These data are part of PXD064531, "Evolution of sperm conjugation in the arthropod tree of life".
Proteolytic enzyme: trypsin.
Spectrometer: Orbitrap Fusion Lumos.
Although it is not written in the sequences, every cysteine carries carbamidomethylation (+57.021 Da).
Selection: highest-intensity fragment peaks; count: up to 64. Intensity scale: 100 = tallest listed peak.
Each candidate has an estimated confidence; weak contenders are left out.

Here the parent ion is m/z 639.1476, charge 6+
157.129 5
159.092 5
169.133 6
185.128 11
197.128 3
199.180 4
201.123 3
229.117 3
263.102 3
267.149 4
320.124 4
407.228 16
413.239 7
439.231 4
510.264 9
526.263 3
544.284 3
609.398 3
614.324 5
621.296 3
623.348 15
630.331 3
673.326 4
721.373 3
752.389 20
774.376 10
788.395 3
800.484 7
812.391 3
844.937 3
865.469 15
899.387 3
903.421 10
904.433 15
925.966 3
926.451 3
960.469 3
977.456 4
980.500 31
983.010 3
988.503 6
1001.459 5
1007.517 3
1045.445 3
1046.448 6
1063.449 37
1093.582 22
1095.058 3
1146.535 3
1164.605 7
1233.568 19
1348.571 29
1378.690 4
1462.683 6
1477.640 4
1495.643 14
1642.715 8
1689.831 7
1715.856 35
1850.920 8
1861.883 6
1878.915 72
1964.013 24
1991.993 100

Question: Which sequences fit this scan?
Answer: IAWKDPIENLNFHHYLPVFFDGLCETEHPYK
How sure: 0.99
Could also be: none

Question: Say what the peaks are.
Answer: 159.092 Imm-W | 169.133 internal-PV-CO | 185.128 b2 | 197.128 internal-PV | 263.102 internal-FD | 320.124 internal-FDG | 407.228 y3 | 544.284 y4 | 614.324 b5 | 673.326 y5 | 721.373 b12(2+) | 774.376 y6 | 903.421 y7 | 1045.445 y8-H2O | 1063.449 y8 | 1233.568 y10 | 1348.571 y11 | 1477.640 y12-H2O | 1495.643 y12 | 1642.715 y13 | 1715.856 b14 | 1850.920 a15 | 1861.883 b15-NH3 | 1878.915 b15 | 1964.013 a16 | 1991.993 b16
Likely co-fragmented peptide: LALDLEIATYR, 2+, precursor 639.36. Ions: 413.239 b4 | 439.231 y3 | 510.264 y4 | 623.348 y5 | 752.389 y6 | 865.469 y7 | 980.500 y8 | 1093.582 y9